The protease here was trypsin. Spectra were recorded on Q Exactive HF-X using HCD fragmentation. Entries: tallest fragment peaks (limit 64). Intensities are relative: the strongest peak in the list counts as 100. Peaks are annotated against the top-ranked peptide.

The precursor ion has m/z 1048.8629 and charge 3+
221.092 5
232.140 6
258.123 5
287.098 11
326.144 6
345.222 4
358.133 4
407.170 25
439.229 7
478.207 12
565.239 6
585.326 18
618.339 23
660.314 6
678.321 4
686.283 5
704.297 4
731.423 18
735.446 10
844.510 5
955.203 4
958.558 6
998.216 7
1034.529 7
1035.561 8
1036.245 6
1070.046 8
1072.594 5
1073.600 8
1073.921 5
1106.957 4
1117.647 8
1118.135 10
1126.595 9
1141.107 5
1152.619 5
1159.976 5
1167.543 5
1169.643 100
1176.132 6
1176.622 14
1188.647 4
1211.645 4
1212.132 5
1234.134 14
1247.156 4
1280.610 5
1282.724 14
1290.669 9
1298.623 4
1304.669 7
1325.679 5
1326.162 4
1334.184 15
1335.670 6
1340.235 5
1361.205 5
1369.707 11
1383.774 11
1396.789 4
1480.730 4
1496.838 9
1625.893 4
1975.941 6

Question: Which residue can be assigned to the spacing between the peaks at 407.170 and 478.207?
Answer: The gap equals 71.037 and corresponds to alanine (A), which has a residue mass of 71.037.

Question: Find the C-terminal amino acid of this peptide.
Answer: It is arginine (R).

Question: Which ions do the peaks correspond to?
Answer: b2 = 221.092; y2 = 232.140; internal-WA = 258.123; internal-PNN = 326.144; y3 = 345.222; b3 = 407.170; internal-IPNN = 439.229; b4 = 478.207; b5 = 565.239; y11^2+ = 585.326; y6 = 618.339; b6-H2O = 660.314; b6 = 678.321; y7 = 731.423; y8 = 844.510; y9 = 958.558; y10 = 1072.594; y21^2+ = 1141.107; y11-NH3 = 1152.619; y11 = 1169.643; y22^2+ = 1176.622; y23^2+ = 1234.134; y12 = 1282.724; y24^2+ = 1290.669; y25-NH3^2+ = 1325.679; y25^2+ = 1334.184; y26-NH3^2+ = 1361.205; y26^2+ = 1369.707; y13 = 1383.774; y14 = 1496.838; y15 = 1625.893; b18 = 1975.941

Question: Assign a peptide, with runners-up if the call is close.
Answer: GYWASLDASTQTTHELTIPNNLIGCIIGR, probability 0.99

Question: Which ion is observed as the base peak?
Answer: That's y11 at m/z 1169.643, in other words the last 11 residues (PNNLIGCIIGR), charge 1+.

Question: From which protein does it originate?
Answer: Poly(rC)-binding protein 1 (PCBP1, Q15365), residues 269 to 297.

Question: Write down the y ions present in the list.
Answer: y2, y3, y6, y7, y8, y9, y10, y11, y12, y13, y14, y15, y21, y22, y23, y24, y25 and y26.